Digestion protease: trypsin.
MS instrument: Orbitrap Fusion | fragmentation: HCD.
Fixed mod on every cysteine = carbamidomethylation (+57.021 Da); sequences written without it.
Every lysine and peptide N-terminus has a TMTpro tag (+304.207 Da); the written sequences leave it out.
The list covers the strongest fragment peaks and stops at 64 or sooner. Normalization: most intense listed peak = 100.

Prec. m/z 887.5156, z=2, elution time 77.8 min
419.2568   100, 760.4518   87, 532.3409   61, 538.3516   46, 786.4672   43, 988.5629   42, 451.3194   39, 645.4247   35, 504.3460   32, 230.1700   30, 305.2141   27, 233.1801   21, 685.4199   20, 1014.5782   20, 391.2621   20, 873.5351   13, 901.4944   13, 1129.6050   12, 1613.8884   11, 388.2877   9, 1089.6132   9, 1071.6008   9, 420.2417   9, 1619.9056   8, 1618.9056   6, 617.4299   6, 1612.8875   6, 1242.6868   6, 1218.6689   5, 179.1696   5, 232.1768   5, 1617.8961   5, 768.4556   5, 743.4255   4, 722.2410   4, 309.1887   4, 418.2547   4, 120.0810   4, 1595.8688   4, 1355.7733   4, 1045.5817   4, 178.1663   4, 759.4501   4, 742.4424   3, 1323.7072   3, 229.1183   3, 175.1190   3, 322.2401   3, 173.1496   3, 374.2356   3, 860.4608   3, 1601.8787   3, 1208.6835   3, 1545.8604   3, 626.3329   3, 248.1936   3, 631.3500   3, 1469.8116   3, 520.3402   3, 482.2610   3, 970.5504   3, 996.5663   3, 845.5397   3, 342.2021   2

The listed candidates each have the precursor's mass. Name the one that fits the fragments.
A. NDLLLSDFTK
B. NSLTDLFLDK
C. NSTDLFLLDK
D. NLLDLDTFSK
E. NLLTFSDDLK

D
Counting the matched b and y ions gives 8 for A, 5 for B, 5 for C, 17 for D and 8 for E.

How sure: 99%
Ion assignments: 451.3194 [y1]; 538.3516 [y2]; 685.4199 [y3]; 786.4672 [y4]; 901.4944 [y5]; 1014.5782 [y6]; 1129.6050 [y7]; 1242.6868 [y8]; 1355.7733 [y9]; 419.2568 [b1]; 532.3409 [b2]; 645.4247 [b3]; 760.4518 [b4]; 873.5351 [b5]; 988.5629 [b6]; 1089.6132 [b7]; 1323.7072 [b9]; 520.3402 [y2-H2O]; 768.4556 [y4-H2O]; 996.5663 [y6-H2O]; 742.4424 [b4-H2O]; 743.4255 [b4-NH3]; 970.5504 [b6-H2O]; 1071.6008 [b7-H2O]; 1218.6689 [b8-H2O]; 391.2621 [a1]; 504.3460 [a2]; 617.4299 [a3]; 845.5397 [a5]; 229.1183 [LD internal]; 342.2021 [LLD internal]; 120.0810 [F immonium]; 305.2141 [intact tag]